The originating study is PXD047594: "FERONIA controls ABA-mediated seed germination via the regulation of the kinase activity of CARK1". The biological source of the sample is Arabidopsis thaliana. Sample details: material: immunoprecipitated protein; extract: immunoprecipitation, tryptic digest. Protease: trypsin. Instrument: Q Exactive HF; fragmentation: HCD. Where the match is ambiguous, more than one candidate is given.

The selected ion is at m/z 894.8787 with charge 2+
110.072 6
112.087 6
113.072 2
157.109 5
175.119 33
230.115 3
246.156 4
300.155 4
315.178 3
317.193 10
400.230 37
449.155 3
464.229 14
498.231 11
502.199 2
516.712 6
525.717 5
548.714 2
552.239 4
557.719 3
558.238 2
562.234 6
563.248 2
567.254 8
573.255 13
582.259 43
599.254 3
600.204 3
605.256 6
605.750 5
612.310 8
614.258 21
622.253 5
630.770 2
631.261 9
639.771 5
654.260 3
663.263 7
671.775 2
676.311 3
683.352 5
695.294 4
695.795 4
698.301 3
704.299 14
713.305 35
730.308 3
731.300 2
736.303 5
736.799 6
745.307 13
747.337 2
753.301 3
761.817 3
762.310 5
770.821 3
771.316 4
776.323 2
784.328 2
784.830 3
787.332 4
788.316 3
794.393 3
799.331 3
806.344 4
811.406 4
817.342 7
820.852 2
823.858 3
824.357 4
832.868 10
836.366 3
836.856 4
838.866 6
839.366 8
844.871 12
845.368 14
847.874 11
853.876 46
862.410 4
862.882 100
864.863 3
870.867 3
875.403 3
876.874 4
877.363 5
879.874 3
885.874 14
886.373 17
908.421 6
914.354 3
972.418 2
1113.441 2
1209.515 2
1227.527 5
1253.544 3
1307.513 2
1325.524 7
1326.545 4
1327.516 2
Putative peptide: unidentified
Neutral mass: 1787.743 Da